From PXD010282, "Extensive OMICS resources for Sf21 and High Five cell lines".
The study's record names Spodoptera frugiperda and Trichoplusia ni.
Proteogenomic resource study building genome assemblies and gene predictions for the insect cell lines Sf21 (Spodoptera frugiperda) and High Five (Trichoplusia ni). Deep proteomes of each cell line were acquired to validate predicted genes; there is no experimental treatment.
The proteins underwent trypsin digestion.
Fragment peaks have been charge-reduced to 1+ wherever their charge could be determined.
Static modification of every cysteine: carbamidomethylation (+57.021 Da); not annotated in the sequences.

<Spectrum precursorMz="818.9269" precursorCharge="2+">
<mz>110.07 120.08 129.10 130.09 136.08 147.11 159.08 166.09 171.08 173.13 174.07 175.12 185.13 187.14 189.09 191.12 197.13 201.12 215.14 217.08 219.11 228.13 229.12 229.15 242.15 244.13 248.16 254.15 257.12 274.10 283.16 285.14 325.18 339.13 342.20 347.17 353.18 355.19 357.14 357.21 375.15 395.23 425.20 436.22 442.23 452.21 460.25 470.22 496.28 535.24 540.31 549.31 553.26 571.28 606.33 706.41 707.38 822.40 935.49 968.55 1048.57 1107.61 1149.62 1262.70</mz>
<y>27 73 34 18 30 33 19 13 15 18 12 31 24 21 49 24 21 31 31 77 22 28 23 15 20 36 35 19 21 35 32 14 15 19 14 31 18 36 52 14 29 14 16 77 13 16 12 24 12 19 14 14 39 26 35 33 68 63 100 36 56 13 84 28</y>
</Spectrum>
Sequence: SEGTLTIIDTGIGMTK 0.99
Monoisotopic mass: 1635.8389 Da | Precursor mass error: +0.2 ppm | Intensity explained: 57% | Bond coverage: 13 of 15 | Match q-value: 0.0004 | Neutral mass: 1635.839 Da
Peak identities: 129.10 is y1-H2O; 130.09 is y1-NH3; 147.11 is y1; 159.08 is internal-GT; 187.14 is internal-TL-CO; 189.09 is a2; 197.13 is internal-TL-H2O; 201.12 is internal-ID-CO; 215.14 is internal-TL; 217.08 is b2; 228.13 is internal-GIG; 229.12 is internal-ID; 248.16 is y2; 274.10 is b3; 342.20 is internal-IID; 357.14 is b4-H2O; 375.15 is b4; 436.22 is y4; 470.22 is b5-H2O; 549.31 is y5; 606.33 is y6; 707.38 is y7; 822.40 is y8; 935.49 is y9; 1048.57 is y10; 1149.62 is y11; 1262.70 is y12